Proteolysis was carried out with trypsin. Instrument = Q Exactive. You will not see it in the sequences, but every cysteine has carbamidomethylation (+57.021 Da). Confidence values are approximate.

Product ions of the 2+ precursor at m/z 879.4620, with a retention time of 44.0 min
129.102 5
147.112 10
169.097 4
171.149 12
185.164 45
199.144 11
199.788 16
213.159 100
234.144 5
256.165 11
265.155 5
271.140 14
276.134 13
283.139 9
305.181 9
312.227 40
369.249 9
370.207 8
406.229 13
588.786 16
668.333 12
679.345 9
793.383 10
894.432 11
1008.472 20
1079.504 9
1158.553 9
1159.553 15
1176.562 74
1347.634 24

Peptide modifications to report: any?
None to report.

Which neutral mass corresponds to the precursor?
1756.909 Da = 2 × (m/z − 1.00728).

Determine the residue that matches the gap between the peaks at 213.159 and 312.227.
Gap: 99.068 | Match: valine (V) | Residue mass: 99.068

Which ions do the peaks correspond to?
y1 +K at 147.112, y2 +S at 234.144, y3 +A at 305.181, y4 +T at 406.229, y6 +CL at 679.345, y7 +N at 793.383, y8 +T at 894.432, y9 +N at 1008.472, y10 +A at 1079.504, y11 +P at 1176.562, y11 2+ at 588.786, y13 +GN at 1347.634, b2 +VI at 213.159, b3 +V at 312.227, y1-H2O at 129.102, y11-H2O at 1158.553, a2 at 185.164, int PA at 169.097, int VV-CO at 171.149, int VV at 199.144, int VVG at 256.165, int VGN at 271.140, int NPA at 283.139, int IVVG at 369.249, int VVGN at 370.207

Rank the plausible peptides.
VIVVGNPANTNCLTASK, 99%

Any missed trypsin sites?
Zero.

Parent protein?
Malate dehydrogenase, cytoplasmic (MDH1, Q3T145), residues 126 to 142.